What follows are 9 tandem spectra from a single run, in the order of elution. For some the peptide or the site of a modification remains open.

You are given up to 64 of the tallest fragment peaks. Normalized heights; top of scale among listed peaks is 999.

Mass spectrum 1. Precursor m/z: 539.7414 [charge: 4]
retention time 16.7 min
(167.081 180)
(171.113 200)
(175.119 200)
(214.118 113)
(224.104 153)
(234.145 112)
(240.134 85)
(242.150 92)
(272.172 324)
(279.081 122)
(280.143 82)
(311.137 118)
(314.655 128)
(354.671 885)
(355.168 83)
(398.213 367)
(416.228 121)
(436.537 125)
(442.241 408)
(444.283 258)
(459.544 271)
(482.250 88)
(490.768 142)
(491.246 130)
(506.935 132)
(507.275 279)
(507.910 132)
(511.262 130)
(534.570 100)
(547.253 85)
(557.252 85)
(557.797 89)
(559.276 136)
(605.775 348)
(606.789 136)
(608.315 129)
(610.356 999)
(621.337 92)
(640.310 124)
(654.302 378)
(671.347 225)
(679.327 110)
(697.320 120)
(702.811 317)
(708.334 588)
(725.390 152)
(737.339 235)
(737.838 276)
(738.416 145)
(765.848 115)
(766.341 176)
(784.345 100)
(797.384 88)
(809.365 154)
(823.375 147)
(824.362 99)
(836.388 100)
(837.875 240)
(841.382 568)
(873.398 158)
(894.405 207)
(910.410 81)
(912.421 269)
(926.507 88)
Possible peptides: {"VAAAAGSGPS[Phospho]PPC[Carbamidomethyl]SPGHDRER": "98%"}
Theoretical neutral mass: 2154.9266 Da; Share of listed intensity explained: 20%; Precursor neutral mass: 2154.936 Da
Peak annotations: 175.119 = y(1)+; 557.252 = y(9)++; 605.775 = y(10)++; 654.302 = y(11)++; 436.537 = y(11)+++; 171.113 = b(2)+; 242.150 = b(3)+; 737.339 = y(13)-H3PO4++; 765.848 = y(14)-H3PO4++; 809.365 = y(15)-H3PO4++; 837.875 = y(16)-H3PO4++; 873.398 = y(17)-H3PO4++; 737.838 = y(13)-H3PO4++ M+1

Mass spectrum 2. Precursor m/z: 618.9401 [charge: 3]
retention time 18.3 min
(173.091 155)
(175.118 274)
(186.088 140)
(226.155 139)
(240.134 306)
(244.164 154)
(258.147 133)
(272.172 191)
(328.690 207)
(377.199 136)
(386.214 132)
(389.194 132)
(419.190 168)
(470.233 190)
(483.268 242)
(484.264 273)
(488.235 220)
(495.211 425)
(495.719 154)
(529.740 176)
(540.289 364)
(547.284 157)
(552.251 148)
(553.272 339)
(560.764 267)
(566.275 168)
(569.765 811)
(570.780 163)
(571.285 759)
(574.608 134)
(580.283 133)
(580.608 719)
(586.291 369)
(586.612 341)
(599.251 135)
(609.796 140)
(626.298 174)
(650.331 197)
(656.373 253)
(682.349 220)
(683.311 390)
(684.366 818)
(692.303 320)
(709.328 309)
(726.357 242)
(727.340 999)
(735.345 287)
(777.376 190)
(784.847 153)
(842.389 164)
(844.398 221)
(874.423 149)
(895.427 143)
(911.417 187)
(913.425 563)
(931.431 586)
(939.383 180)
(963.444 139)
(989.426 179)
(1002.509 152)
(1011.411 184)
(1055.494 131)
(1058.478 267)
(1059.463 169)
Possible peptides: {"TRPESIC[Carbamidomethyl]SVTSS[Phospho]GHEK": "60%", "TRPESIC[Carbamidomethyl]SVTS[Phospho]SGHEK": "35%"}
Too few site-determining ions to place the modification firmly.
Precursor neutral mass: 1853.798 Da
Peak annotations, taking the likeliest candidate: 470.233 = y(4)+; 1011.411 = y(9)+; 571.285 = b(5)+; 684.366 = b(6)+; 844.398 = b(7)+; 931.431 = b(8)+; 566.275 = b(10)++; 609.796 = b(11)++; 258.147 = y(2)-H2O+; 626.298 = y(6)-H3PO4+; 727.340 = y(7)-H3PO4+; 553.272 = b(5)-H2O+; 913.425 = b(8)-H2O+; 656.373 = a(6)+

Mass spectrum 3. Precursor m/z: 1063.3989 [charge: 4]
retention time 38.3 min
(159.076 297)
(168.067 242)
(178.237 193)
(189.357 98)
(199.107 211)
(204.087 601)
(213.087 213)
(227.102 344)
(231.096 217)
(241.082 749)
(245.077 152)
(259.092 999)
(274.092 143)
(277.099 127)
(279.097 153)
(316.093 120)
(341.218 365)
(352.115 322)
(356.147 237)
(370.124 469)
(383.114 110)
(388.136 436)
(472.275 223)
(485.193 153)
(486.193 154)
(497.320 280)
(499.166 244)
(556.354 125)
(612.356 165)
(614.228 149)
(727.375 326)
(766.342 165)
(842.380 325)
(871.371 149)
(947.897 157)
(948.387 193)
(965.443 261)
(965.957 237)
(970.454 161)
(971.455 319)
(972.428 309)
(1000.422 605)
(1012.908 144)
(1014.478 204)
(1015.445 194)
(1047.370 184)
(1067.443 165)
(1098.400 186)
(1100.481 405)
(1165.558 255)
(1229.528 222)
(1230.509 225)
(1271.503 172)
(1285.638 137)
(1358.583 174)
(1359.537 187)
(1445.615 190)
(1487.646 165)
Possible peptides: {"SAAGS[Phospho]EKEEEPEEEEEEEEEYDEEEEEEDDDRPPK": "80%", "S[Phospho]AAGSEKEEEPEEEEEEEEEYDEEEEEEDDDRPPK": "10%"}
Too few site-determining ions to place the modification firmly.
Precursor neutral mass: 4249.566 Da
Peak annotations, taking the likeliest candidate: 341.218 = y(3)+; 497.320 = y(4)+; 612.356 = y(5)+; 727.375 = y(6)+; 971.455 = y(8)+; 1100.481 = y(9)+; 1229.528 = y(10)+; 1358.583 = y(11)+; 159.076 = b(2)+; 1098.400 = b(10)+; 485.193 = b(6)-H3PO4+; 871.371 = b(9)-H3PO4+; 1000.422 = b(10)-H3PO4+; 356.147 = int(EEP); 370.124 = int(EEE-H2O); 388.136 = int(EEE); 614.228 = int(PEEEE)

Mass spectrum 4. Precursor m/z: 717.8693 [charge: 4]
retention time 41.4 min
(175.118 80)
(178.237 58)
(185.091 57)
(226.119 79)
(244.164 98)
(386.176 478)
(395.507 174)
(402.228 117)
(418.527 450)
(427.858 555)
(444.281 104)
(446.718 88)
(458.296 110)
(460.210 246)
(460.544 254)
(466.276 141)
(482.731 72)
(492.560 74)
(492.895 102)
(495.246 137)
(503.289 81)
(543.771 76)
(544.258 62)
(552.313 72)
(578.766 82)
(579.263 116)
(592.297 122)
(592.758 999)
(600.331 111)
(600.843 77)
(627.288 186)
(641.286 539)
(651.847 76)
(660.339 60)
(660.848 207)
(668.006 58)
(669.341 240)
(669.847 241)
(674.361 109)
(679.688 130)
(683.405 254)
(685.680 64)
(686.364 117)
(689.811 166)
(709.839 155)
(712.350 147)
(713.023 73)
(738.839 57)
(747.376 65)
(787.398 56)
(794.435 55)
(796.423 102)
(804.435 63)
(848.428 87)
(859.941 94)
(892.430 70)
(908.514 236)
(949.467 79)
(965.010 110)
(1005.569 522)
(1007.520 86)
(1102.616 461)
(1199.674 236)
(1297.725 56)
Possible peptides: {"VISHDRDS[Phospho]PPPPPPPPPPPQPQPTLK": "70%", "VIS[Phospho]HDRDSPPPPPPPPPPPQPQPTLK": "20%"}
Too few site-determining ions to place the modification firmly.
Precursor neutral mass: 2867.448 Da
Peak annotations, taking the likeliest candidate: 458.296 = y(4)+; 683.405 = y(6)+; 908.514 = y(8)+; 1005.569 = y(9)+; 503.289 = y(9)++; 1102.616 = y(10)+; 1199.674 = y(11)+; 600.331 = y(11)++; 794.435 = y(15)++; 592.758 = b(10)++; 395.507 = b(10)+++; 641.286 = b(11)++; 427.858 = b(11)+++; 689.811 = b(12)++; 460.210 = b(12)+++; 492.560 = b(13)+++; 892.430 = b(8)-H3PO4+; 446.718 = b(8)-H3PO4++; 495.246 = b(9)-H3PO4++; 543.771 = b(10)-H3PO4++; 592.297 = b(11)-H3PO4++; 226.119 = int(PQ); 460.544 = b(12)+++ M+1; 492.895 = b(13)+++ M+1

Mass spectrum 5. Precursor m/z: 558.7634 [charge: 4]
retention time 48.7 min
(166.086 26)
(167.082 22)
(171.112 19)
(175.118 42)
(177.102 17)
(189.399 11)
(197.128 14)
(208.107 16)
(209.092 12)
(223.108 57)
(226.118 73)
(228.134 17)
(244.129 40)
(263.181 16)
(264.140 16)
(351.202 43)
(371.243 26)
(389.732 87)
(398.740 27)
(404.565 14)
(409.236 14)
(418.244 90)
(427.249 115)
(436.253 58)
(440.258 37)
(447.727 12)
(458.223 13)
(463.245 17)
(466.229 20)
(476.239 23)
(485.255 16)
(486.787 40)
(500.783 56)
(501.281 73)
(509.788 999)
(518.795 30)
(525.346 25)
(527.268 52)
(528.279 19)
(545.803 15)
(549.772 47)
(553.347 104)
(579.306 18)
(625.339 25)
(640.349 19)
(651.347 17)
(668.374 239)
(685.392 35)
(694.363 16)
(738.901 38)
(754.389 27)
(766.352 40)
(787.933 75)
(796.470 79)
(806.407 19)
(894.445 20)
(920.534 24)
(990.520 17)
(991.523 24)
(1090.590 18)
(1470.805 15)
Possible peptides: {"LGGAVEDSSS[Phospho]PPSTLNLSGAHR": "65%", "LGGAVEDS[Phospho]SSPPSTLNLSGAHR": "15%", "LGGAVEDSS[Phospho]SPPSTLNLSGAHR": "10%"}
Too few site-determining ions to place the modification firmly.
Precursor neutral mass: 2231.024 Da
Peak annotations, taking the likeliest candidate: 175.118 = y(1)+; 527.268 = y(5)+; 264.140 = y(5)++; 640.349 = y(6)+; 754.389 = y(7)+; 528.279 = y(10)++; 625.339 = y(12)++; 171.112 = b(2)+; 228.134 = b(3)+

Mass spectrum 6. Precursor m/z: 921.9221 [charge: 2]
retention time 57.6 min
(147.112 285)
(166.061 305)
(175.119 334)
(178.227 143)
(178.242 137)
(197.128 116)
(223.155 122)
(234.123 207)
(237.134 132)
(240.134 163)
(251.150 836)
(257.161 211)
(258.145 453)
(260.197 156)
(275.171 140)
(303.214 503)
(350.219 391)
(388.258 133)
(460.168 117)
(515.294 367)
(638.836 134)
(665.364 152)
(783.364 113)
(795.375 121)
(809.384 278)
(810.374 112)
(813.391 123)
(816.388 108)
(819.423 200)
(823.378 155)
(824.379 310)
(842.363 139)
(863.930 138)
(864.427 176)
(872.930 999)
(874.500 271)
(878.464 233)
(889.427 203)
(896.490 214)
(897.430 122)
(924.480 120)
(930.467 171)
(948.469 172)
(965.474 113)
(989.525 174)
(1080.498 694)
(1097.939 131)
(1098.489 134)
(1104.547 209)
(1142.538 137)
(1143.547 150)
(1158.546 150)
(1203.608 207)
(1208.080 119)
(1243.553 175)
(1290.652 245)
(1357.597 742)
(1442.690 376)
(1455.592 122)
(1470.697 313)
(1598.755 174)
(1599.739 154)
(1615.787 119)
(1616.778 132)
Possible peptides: {"[Gln->pyro-Glu]-QLEDGRTLS[Phospho]DYNIQK": "98%"}
Theoretical neutral mass: 1841.8197 Da; Share of listed intensity explained: 34%; Precursor neutral mass: 1841.830 Da
Peak annotations: 147.112 = y(1)+; 275.171 = y(2)+; 388.258 = y(3)+; 665.364 = y(5)+; 783.364 = b(7)+; 1455.592 = b(12)+; 257.161 = y(2)-H2O+; 258.145 = y(2)-NH3+; 638.836 = y(11)-H3PO4++; 965.474 = b(9)-H3PO4+; 1080.498 = b(10)-H3PO4+; 1243.553 = b(11)-H3PO4+; 1357.597 = b(12)-H3PO4+; 1470.697 = b(13)-H3PO4+; 1598.755 = b(14)-H3PO4+; 197.128 = a(2)+; 872.930 = p-H3PO4++

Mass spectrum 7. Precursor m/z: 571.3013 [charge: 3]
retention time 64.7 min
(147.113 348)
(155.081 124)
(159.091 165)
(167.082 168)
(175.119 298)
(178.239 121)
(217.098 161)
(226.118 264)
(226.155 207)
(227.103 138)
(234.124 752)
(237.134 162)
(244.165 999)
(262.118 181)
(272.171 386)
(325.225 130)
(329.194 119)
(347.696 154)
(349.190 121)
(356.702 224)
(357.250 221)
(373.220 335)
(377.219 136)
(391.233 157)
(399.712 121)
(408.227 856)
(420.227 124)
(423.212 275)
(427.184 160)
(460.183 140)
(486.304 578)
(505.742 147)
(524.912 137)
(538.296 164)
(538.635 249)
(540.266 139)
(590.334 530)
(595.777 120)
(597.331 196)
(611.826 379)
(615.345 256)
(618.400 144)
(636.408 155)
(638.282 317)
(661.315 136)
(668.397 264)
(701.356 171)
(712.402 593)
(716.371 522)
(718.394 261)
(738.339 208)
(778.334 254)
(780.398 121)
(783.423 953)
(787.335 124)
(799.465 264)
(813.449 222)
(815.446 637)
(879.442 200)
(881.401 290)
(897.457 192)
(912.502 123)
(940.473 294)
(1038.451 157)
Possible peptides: {"KLT[Phospho]PITYPQGLAMAK": "95%"}
Theoretical neutral mass: 1710.8780 Da; Share of listed intensity explained: 28%; Precursor neutral mass: 1710.882 Da
Peak annotations: 147.113 = y(1)+; 349.190 = y(3)+; 420.227 = y(4)+; 590.334 = y(6)+; 718.394 = y(7)+; 815.446 = y(8)+; 408.227 = y(8)++; 897.457 = b(7)+; 701.356 = y(7)-NH3+; 399.712 = y(8)-NH3++; 325.225 = b(3)-H3PO4+; 636.408 = b(6)-H3PO4+; 716.371 = b(6)-H2O+; 799.465 = b(7)-H3PO4+; 879.442 = b(7)-H2O+; 538.635 = p-H3PO4+++

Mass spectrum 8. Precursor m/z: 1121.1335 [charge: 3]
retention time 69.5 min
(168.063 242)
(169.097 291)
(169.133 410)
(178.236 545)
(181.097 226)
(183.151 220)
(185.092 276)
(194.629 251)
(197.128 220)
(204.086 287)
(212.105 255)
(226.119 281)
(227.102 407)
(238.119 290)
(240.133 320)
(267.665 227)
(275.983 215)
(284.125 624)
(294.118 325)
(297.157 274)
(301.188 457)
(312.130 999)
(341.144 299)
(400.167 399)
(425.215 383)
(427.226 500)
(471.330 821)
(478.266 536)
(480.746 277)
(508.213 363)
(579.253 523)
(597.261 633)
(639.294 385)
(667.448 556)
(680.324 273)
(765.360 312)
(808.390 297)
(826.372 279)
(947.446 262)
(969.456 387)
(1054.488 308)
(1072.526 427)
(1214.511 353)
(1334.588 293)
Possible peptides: {"GGPEGGAAPAAPC[Carbamidomethyl]AAGSGPADTEMEEVFDHGS[Phospho]PGK": "85%"}
Theoretical neutral mass: 3360.3701 Da; Share of listed intensity explained: 37%; Precursor neutral mass: 3360.379 Da
Peak annotations: 301.188 = y(3)+; 212.105 = b(3)+; 341.144 = b(4)+; 597.261 = b(8)+; 765.360 = b(10)+; 427.226 = y(5)-H3PO4+; 826.372 = y(8)-H3PO4+; 1054.488 = y(10)-H3PO4+; 1214.511 = y(24)-H3PO4++; 508.213 = b(7)-H2O+; 579.253 = b(8)-H2O+; 226.119 = int(GPA); 240.133 = int(AAP); 284.125 = int(GPE); 297.157 = int(GAAP); 400.167 = int(AAPC[Carbamidomethyl])

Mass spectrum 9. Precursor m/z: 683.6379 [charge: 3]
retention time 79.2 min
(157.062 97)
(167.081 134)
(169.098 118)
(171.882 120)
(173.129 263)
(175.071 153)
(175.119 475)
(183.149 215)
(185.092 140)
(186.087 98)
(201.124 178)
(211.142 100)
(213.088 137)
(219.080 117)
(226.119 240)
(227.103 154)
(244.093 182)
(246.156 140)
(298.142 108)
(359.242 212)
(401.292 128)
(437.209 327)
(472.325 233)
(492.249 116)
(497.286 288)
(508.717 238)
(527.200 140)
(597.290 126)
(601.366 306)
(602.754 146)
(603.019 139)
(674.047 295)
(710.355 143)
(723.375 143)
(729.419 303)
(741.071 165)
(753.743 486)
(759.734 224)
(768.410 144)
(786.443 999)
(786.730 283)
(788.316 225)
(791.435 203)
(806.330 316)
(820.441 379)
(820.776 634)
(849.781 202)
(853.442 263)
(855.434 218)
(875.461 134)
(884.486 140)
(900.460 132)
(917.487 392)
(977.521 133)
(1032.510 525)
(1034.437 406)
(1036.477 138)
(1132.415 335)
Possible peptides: {"ADRFS[Phospho]SC[Carbamidomethyl]IDMGQELLAR": "60%", "ADRFSS[Phospho]C[Carbamidomethyl]IDMGQELLAR": "35%"}
Too few site-determining ions to place the modification firmly.
Precursor neutral mass: 2047.892 Da
Peak annotations, taking the likeliest candidate: 175.119 = y(1)+; 246.156 = y(2)+; 359.242 = y(3)+; 472.325 = y(4)+; 601.366 = y(5)+; 729.419 = y(6)+; 786.443 = y(7)+; 917.487 = y(8)+; 1032.510 = y(9)+; 1132.415 = b(9)+; 900.460 = y(8)-NH3+; 806.330 = b(7)-H3PO4+; 1034.437 = b(9)-H3PO4+

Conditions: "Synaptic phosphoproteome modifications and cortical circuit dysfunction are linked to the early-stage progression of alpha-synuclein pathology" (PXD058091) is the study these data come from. The sample analysed here came from Mus musculus. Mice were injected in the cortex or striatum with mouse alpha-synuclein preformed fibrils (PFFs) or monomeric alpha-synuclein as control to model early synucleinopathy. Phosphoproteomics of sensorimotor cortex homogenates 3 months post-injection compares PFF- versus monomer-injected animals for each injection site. Sample details: strain: C57; material: sensorimotor cortex homogenate; treatment: alpha-synuclein preformed fibrils; time: 3 months post-injection; extract: phosphopeptide enrichment (PolyMAC). The protease used was trypsin. These are HCD spectra acquired on Orbitrap Fusion Lumos.